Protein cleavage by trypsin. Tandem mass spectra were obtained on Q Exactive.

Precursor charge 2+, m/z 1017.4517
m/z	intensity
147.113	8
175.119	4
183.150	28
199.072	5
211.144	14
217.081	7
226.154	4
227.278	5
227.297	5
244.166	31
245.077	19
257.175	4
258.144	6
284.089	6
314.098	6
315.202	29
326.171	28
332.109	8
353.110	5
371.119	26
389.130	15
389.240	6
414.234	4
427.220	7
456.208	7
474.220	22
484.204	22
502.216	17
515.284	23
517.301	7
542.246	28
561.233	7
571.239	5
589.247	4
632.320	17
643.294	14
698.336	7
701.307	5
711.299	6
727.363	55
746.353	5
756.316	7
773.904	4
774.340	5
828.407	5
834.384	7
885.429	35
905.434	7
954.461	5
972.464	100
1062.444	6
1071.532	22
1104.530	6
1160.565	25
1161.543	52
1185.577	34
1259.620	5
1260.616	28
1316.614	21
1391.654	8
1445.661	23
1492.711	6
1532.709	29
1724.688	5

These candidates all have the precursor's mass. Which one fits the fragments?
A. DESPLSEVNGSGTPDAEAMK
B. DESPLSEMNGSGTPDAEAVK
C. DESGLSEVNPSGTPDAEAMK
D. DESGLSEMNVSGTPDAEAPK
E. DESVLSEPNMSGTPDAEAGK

D, peptide DESGLSEMNVSGTPDAEAPK. Compare the matched b and y ions: 4 for A, 6 for B, 9 for C, 18 for D and 3 for E.

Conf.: very strong
Marked peaks:
* 147.11 = y1
* 217.08 = a2
* 226.15 = y2-18
* 244.17 = y2
* 245.08 = b2
* 258.14 = int. SGL
* 314.10 = b3-18
* 315.20 = y3
* 332.11 = b3
* 371.12 = b4-18
* 389.13 = b4
* 427.22 = y4-17
* 474.22 = a5
* 484.20 = b5-18
* 502.22 = b5
* 515.28 = y5
* 571.24 = b6-18
* 589.25 = b6
* 727.36 = y7
* 828.41 = y8
* 885.43 = y9
* 954.46 = y10-18
* 972.46 = y10
* 1062.44 = b10
* 1071.53 = y11
* 1185.58 = y12
* 1316.61 = y13
* 1445.66 = y14